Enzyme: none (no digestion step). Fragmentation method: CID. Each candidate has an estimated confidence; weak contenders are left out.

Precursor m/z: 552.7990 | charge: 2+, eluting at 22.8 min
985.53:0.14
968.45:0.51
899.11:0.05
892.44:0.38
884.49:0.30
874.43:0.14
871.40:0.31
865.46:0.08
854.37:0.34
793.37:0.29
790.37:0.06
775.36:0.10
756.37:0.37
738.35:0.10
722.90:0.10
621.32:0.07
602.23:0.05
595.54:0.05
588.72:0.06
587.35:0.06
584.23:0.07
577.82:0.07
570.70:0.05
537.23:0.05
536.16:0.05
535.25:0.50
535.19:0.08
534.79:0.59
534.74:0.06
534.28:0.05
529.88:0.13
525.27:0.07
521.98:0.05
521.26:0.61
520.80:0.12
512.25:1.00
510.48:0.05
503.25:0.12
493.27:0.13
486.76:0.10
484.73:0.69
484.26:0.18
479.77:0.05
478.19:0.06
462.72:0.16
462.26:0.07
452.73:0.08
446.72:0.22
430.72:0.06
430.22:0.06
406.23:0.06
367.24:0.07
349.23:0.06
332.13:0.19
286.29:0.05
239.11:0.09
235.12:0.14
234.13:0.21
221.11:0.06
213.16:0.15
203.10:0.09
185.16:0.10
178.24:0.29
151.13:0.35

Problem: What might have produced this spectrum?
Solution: VLVGDGGTGKTT
ID confidence: confident

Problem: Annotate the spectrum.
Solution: 892.44 -> y10 | 884.49 -> b10 | 793.37 -> y9 | 446.72 -> y10^2 | 484.26 -> b11-H2O^2 | 213.16 -> b2 | 874.43 -> y10-H2O | 985.53 -> b11 | 493.27 -> b11^2 | 185.16 -> a2 | 775.36 -> y9-H2O | 203.10 -> y2-H2O | 621.32 -> y7 | 406.23 -> y4 | 221.11 -> y2

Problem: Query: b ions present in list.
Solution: b2, b10 and b11.

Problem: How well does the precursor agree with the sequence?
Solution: Since the calculated m/z is 552.7984, the error works out to +1.1 ppm.

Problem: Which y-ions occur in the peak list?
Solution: y2, y4, y7, y9 and y10.